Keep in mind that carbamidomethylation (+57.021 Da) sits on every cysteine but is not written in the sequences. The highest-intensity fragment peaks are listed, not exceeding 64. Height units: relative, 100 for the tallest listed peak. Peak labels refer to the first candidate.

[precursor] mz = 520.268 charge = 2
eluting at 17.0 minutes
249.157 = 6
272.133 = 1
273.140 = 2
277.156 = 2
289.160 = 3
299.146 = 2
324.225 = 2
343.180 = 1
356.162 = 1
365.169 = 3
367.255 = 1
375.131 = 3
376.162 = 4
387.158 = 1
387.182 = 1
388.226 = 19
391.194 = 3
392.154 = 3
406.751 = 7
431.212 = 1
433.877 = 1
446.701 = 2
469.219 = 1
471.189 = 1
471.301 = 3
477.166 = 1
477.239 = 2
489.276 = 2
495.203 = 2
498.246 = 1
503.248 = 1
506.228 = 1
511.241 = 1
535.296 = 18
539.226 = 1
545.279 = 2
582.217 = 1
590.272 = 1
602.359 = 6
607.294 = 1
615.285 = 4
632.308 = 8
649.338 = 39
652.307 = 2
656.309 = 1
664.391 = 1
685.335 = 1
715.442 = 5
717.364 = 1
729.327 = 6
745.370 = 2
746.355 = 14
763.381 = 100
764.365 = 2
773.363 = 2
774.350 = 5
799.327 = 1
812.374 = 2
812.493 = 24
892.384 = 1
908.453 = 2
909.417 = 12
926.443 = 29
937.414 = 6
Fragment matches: 289.160 = y2 +NR | 388.226 = y3 +V | 535.296 = y4 +F | 649.338 = y5 +N | 763.381 = y6 +N | 926.443 = y7 +Y | 277.156 = b2 +LY | 391.194 = b3 +N | 652.307 = b5 +NF | 272.133 = y2-NH3 | 632.308 = y5-NH3 | 746.355 = y6-NH3 | 909.417 = y7-NH3 | 249.157 = a2 | 376.162 = internal NNF | 392.154 = internal YNN | 539.226 = internal YNNF
First choice: LYNNFVNR, probability 99%
Mods: none; Elemental formula: C47H70N14O13; Share of listed intensity explained: 68%; Cleavages seen: 6 of 7; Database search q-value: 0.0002; Protein match: Unconventional myosin-Vc (MYO5C, Q9NQX4); Protein positions: 525-532; Organism: Homo sapiens; Stretches of unproven order: N7-R8

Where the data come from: Sample species: Homo sapiens. Conditions of this sample: strain: NCI-H295R; treatment: control IgG pull-down; extract: immunoprecipitation. Peptides were generated by digestion with trypsin. The peptides were measured on Bruker Daltonics timsTOF series.